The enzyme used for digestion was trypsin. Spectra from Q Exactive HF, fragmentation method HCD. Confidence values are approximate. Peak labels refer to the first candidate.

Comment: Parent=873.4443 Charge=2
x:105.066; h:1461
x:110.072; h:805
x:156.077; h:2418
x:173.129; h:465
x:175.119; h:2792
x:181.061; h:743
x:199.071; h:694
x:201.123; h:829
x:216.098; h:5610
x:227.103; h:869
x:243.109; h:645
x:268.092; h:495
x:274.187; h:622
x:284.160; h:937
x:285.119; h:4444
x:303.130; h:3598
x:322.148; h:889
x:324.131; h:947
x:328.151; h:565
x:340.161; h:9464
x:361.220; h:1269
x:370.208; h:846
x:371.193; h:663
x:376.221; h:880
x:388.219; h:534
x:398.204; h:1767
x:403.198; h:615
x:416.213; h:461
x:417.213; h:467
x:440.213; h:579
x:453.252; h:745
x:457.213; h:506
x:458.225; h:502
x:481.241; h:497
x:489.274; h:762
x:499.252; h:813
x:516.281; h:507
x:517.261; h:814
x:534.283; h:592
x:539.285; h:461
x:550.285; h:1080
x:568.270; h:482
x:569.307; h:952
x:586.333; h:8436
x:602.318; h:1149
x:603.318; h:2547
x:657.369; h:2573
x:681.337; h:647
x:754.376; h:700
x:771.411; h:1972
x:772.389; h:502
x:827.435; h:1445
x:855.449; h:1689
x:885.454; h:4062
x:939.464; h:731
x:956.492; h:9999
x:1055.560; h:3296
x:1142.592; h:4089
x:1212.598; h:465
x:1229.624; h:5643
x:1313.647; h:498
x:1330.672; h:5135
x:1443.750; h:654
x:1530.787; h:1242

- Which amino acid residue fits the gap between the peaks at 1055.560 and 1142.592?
  A residue mass of 87.032, that of serine (S), matches the observed gap of 87.032.

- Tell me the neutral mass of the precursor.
  That works out to 1744.874 Da: (m/z − 1.00728) × 2.

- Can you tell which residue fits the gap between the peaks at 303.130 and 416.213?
  With a residue mass of 113.084, leucine or isoleucine (L/I) matches the gap of 113.083.

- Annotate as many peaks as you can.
  y1 = 175.119, y2 = 274.187, y3 = 361.220, y4 = 489.274, y5 = 586.333, y6 = 657.369, y7 = 771.411, y8 = 885.454, y9 = 956.492, y10 = 1055.560, y11 = 1142.592, y12 = 1229.624, y13 = 1330.672, y14 = 1443.750, y15 = 1530.787, b2 = 216.098, b3 = 303.130, b4 = 416.213, b5 = 517.261, y5-NH3 = 569.307, y9-NH3 = 939.464, y12-NH3 = 1212.598, y13-NH3 = 1313.647, b2-NH3 = 199.071, b3-H2O = 285.119, b4-H2O = 398.204, b5-H2O = 499.252, b8-H2O = 772.389, a4 = 388.219, SL-CO internal = 173.129, SL internal = 201.123

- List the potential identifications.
  SQSLTSSVANNAPQSVR
Match confidence: confident

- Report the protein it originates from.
  EH domain-containing and endocytosis protein 1 (EDE1, P34216), residues 1006 to 1022.

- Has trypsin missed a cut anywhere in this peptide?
  There are none.

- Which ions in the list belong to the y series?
  y1, y2, y3, y4, y5, y6, y7, y8, y9, y10, y11, y12, y13, y14 and y15.

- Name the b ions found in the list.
  b2, b3, b4 and b5.